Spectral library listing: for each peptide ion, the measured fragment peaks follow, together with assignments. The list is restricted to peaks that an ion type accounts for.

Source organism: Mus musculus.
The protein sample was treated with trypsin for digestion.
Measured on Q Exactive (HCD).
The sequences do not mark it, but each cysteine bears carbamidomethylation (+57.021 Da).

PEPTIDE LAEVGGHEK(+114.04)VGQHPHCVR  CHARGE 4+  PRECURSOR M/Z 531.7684
157.134   54 (a2)
173.092   6 (int(AE-CO))
175.119   16 (y1)
185.128   46 (b2)
201.087   25 (int(AE))
235.120   5 (int(HP))
252.110   4 (int(GGH))
286.143   4 (y4^2+)
314.173   6 (b3)
334.669   40 (y5^2+)
403.197   13 (y6^2+)
434.217   19 (y3)
495.739   14 (y8^2+)
545.278   7 (y9^2+)
552.272   20 (y13^3+)
571.278   93 (y4)
604.303   63 (y15^3+)
647.316   41 (y16^3+)
666.342   13 (y10^2+)
668.329   100 (y5)
670.996   59 (y17^3+)
722.356   12 (y11-NH3^2+)
730.860   16 (y11^2+)
731.365   17 (y11^2+ isotope)
799.395   15 (y12^2+)
805.392   14 (y6)
827.904   8 (y13^2+)
856.414   42 (y14^2+)
905.946   18 (y15^2+)
990.462   8 (y8)
ID confidence: near certain

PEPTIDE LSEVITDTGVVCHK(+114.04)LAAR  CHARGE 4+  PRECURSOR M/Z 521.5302
157.097   3 (int(GV))
173.128   27 (a2)
175.118   18 (y1)
183.112   23 (b2-H2O)
185.165   15 (int(VI-CO))
187.144   5 (int(IT-CO))
189.087   32 (int(SE-CO))
199.072   9 (int(SE-H2O))
201.123   43 (b2)
213.160   5 (int(VI))
215.139   12 (int(IT))
217.082   69 (int(SE))
229.118   14 (int(EV))
246.156   10 (y2)
258.145   10 (int(TGV))
298.099   3 (int(CH))
298.138   5 (int(SEV-H2O))
312.156   33 (b3-H2O)
316.149   37 (int(SEV))
317.193   24 (y3)
330.165   25 (b3)
373.169   4 (int(DTGV))
397.164   3 (int(VCH))
401.241   23 (a4)
405.241   22 (y6^2+)
411.226   5 (b4-H2O)
429.233   43 (b4)
430.282   26 (y4)
442.576   4 (y11^3+)
476.739   4 (y7-NH3^2+)
485.256   57 (y7^2+)
534.789   83 (y8^2+)
542.320   10 (b5)
584.324   37 (y9^2+)
612.835   100 (y10^2+)
654.351   12 (y11-H2O^2+)
663.357   66 (y11^2+)
672.417   36 (y5)
711.867   19 (y12-H2O^2+)
720.869   41 (y12^2+)
740.378   10 (b7-H2O)
762.388   29 (y13-H2O^2+)
771.394   60 (y13^2+)
809.474   38 (y6)
818.932   15 (y14-H2O^2+)
827.931   20 (y14^2+)
868.465   3 (y15-H2O^2+)
877.463   6 (y15^2+)
969.502   58 (y7)
1068.569   28 (y8)
ID confidence: near certain

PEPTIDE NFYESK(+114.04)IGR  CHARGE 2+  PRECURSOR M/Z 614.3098
86.097   5 (immonium L/I)
120.081   42 (immonium F)
136.076   38 (immonium Y)
175.119   6 (y1)
232.141   22 (y2)
234.123   100 (a2)
262.119   29 (b2)
345.224   19 (y3)
425.182   17 (b3)
557.287   4 (y8^2+)
587.356   6 (y4)
674.393   54 (y5)
803.436   67 (y6)
966.499   96 (y7)
ID confidence: near certain

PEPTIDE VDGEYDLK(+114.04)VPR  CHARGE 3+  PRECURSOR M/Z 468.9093
102.055   21 (immonium E)
136.076   67 (immonium Y)
159.076   10 (int(GE-CO))
173.056   21 (int(DG))
175.119   33 (y1)
186.124   3 (y3^2+)
187.072   23 (int(GE))
187.107   31 (a2)
215.102   21 (b2)
255.144   5 (y2-NH3)
272.171   100 (y2)
279.097   11 (int(YD))
284.088   8 (int(DGE-H2O))
302.098   40 (int(DGE))
307.192   4 (y4^2+)
342.213   5 (int(K(+114.04)V))
350.134   4 (int(GEY))
356.229   3 (int(LK(+114.04)))
363.736   16 (y5^2+)
371.240   62 (y3)
421.249   3 (y6^2+)
465.159   11 (int(DGEY))
502.777   10 (y7^2+)
587.302   3 (y9-NH3^2+)
613.378   54 (y4)
726.463   29 (y5)
841.489   59 (y6)
1004.547   31 (y7)
ID confidence: near certain